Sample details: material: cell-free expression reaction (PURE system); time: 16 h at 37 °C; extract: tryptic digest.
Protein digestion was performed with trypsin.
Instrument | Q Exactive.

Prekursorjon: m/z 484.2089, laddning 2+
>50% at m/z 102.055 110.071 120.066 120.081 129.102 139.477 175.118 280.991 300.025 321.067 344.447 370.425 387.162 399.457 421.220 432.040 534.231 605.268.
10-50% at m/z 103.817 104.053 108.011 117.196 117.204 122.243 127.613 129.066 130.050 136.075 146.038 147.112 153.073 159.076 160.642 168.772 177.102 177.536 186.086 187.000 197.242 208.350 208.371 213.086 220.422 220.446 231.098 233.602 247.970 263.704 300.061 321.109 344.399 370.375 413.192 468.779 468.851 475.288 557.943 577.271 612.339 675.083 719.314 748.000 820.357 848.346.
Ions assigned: 120.066 -> y1 +T, 387.162 -> b3 +RDD, 534.231 -> b4 +F, 605.268 -> b5 +A, 719.314 -> b6 +N, 848.346 -> b7 +E, 102.055 -> y1-H2O, 231.098 -> y2-H2O, 577.271 -> a5, 820.357 -> a7, 120.081 -> F immonium
Peptide call: RDDFANET
Confidence: 0.98
Runners-up: -
Modified residues: none
Elemental formula: C39H58N12O17
Calculated monoisotopic mass: 966.4043 Da
Mass error: -1.1 ppm
Observed mass: 966.403 Da
Peptide ends: one end was not made by the enzyme
Stretches of unproven order: R1-D3